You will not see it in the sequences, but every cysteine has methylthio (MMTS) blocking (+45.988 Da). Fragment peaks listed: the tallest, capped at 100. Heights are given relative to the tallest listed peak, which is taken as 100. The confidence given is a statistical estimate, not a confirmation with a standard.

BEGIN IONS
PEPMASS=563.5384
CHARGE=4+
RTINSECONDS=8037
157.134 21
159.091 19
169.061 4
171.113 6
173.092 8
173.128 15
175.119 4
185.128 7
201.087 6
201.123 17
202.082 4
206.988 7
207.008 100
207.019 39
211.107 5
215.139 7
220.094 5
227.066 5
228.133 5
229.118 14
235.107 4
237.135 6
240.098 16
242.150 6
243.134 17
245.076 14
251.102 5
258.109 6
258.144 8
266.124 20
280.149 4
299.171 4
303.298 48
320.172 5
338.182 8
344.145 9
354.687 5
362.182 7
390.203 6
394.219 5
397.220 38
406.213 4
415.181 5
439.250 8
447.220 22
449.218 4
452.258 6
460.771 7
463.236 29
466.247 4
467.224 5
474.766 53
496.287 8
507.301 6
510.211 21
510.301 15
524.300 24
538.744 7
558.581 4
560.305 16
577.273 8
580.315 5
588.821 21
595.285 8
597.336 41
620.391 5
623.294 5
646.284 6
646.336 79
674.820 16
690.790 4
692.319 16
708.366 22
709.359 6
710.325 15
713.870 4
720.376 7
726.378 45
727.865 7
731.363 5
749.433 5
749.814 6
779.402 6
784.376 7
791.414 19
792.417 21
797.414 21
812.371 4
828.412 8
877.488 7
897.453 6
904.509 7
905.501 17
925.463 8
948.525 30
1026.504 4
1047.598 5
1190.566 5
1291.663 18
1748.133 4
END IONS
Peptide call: KHQILEQAVEDYAETVHQL [confident, 99%]
PTMs: none
Formula: C99H155N27O33
Calculated monoisotopic mass: 2250.1281 Da
Precursor error: -1.6 ppm
Matched intensity: 40%
Cleavages seen: 14 of 18
Protein match: Spectrin beta chain, non-erythrocytic 1 (Sptbn1, Q62261)
Observed mass: 2250.124 Da
Specificity: one end was not made by the enzyme
Residues whose order the peaks leave open: K1-Q3, H17-L19
Fragment assignments:
- 242.150: y(2)-18
- 243.134: y(2)-17
- 299.171: y(5)(2+)
- 320.172: internal TVH-18
- 338.182: internal TVH
- 344.145: internal VED
- 354.687: y(6)-18(2+)
- 390.203: y(7)-18(2+)
- 394.219: b(3)
- 397.220: y(3)
- 415.181: internal AVED
- 439.250: b(7)(2+)
- 467.224: internal ETVH
- 474.766: b(8)(2+)
- 496.287: y(4)
- 507.301: b(4)
- 524.300: b(9)(2+)
- 580.315: y(5)-17
- 588.821: b(10)(2+)
- 597.336: y(5)
- 620.391: b(5)
- 646.336: b(11)(2+)
- 708.366: y(6)-18
- 726.378: y(6)
- 727.865: b(12)(2+)
- 749.433: b(6)
- 779.402: y(7)-18
- 797.414: y(7)
- 877.488: b(7)
- 948.525: b(8)
- 1047.598: b(9)
- 1291.663: b(11)

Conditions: Species sampled: Mus musculus. Cleaved with trypsin. MS2 fragmentation method: HCD.